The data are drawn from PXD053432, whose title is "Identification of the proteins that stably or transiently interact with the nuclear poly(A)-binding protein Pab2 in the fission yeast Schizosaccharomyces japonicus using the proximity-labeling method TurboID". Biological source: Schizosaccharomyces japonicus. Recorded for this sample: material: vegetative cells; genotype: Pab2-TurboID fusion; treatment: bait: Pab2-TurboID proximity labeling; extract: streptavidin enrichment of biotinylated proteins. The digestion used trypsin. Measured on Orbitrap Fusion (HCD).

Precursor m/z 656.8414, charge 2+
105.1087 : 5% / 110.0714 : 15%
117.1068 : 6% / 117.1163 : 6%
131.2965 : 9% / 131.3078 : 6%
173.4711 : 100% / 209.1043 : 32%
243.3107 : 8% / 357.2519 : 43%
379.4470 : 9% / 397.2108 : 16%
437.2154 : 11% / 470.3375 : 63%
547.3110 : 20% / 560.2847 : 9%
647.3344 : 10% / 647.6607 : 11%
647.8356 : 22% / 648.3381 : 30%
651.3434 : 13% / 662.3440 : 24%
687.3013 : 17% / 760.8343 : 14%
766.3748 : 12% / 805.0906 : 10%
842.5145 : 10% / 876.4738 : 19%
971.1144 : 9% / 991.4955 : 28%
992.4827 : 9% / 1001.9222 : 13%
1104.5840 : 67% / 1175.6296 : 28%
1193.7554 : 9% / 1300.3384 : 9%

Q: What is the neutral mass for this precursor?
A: From (m/z − 1.00728) × 2 we get 1311.668 Da.

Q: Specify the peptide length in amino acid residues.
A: 12 residues long.

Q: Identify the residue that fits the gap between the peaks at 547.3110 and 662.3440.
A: Spacing 115.0330 -> asparagine (N) with deamidation, residue mass 115.0269.

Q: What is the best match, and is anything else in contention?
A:
- HALDTLN[+0.9840]GETIK, very high, 99%

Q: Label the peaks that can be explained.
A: y10 at 1104.5840; b2 at 209.1043; precursor-NH3(2+) at 648.3381; y9 at 991.4955; y11 at 1175.6296; y6 at 662.3440; precursor-H2O(2+) at 647.8356; y5 at 547.3110; y8 at 876.4738; immonium H at 110.0714; b6 at 651.3434; b7 at 766.3748; b4 at 437.2154

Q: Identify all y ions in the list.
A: y5, y6, y8, y9, y10 and y11.

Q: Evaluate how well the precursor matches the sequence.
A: Taking 656.8408 as the calculated m/z, the error equals +0.9 ppm.